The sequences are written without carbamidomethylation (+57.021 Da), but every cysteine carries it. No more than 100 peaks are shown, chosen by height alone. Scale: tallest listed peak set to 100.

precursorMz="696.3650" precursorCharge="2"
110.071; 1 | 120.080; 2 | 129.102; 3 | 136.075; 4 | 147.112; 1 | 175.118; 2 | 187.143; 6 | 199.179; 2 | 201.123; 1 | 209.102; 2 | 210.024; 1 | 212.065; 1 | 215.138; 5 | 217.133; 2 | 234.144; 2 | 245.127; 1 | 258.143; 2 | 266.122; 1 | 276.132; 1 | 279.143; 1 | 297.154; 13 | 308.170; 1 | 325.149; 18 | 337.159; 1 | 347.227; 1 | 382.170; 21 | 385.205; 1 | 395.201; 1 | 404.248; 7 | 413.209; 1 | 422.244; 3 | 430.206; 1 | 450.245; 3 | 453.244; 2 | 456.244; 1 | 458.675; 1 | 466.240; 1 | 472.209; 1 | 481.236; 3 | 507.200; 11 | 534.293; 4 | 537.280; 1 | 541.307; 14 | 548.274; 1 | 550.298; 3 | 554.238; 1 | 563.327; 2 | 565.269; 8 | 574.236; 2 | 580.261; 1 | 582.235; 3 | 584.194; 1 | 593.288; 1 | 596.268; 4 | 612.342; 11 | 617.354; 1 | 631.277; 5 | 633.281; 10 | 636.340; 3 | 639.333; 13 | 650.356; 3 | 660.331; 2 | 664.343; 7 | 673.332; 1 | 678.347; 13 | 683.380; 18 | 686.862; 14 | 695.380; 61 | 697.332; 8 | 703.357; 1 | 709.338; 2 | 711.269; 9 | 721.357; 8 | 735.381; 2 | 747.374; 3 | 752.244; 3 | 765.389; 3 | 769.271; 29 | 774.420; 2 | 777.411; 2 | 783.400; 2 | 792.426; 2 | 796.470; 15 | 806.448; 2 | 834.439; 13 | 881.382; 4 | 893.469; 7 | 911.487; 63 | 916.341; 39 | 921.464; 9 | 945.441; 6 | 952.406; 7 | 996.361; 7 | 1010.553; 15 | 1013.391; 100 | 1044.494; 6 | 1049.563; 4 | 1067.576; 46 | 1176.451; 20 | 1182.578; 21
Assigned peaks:
147.11	y1
234.14	y2
347.23	y3
404.25	y4
541.31	y5
612.34	y6
683.38	y7
796.47	y8
911.49	y9
456.24	y9 2+
1010.55	y10
1067.58	y11
534.29	y11 2+
212.07	b3
325.15	b4
382.17	b5
481.24	b6
596.27	b7
709.34	b8
129.10	y1-H2O
893.47	y9-H2O
1049.56	y11-H2O
297.15	a4
453.24	a6
258.14	internal GIS
266.12	internal AHG
308.17	internal HGI
337.16	internal AAHG
385.21	internal IGVD
395.20	internal HGIS
110.07	imm. H
Proposed sequence: GN(-nh3)GIGVDLAAHGISK, 70%; alternatively anything else, 30%
Observed mass: 1390.715 Da

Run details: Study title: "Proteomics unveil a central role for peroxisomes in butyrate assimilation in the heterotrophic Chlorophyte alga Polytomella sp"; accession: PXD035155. Organism(s): Polytomella sp. SAG 198.80. The sample: strain: SAG 198.80; material: cells; medium: HAP medium with acetate (1 gC/L); time: exponential growth phase. Proteolysis was carried out with trypsin. Instrument = Q Exactive HF.